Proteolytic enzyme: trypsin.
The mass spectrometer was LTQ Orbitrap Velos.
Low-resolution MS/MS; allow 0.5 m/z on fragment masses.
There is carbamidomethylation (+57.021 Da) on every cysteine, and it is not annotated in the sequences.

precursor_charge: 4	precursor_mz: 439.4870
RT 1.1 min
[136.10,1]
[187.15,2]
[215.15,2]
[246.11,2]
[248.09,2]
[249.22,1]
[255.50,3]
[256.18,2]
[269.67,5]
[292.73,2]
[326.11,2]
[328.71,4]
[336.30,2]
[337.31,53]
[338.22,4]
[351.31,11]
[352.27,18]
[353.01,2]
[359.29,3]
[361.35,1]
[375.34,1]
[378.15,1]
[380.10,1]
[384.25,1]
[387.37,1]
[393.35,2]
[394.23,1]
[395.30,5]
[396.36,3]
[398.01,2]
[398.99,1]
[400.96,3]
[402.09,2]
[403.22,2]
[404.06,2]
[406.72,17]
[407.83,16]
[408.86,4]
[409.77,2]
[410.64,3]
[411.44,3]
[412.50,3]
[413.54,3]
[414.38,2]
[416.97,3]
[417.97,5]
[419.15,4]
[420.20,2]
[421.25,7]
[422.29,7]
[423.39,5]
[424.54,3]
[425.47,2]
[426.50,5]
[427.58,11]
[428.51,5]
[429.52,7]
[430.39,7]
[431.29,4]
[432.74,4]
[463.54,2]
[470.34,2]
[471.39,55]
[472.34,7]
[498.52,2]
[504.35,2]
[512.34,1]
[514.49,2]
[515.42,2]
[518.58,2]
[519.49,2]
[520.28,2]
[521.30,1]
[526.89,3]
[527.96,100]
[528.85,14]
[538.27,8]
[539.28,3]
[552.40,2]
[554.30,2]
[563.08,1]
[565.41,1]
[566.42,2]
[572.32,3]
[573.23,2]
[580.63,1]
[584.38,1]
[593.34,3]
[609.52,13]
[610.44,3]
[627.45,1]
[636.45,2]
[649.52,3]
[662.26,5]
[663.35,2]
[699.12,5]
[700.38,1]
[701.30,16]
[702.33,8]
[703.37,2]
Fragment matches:
527.96: y9(2+)
471.39: y8(2+)
352.27: b3
406.72: y10(3+)
701.30: b5
609.52: y10(2+)
351.31: b5(2+)
538.27: b4
539.28: b4 M+1
359.29: y3
246.11: y2
Candidate peptides:
1. HITWYLDRPDVLAR	99%
PTMs: none | Molecular formula: C81H123N23O21 | Precursor error: -4.3 ppm | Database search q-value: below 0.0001 | Observed mass: 1753.919 Da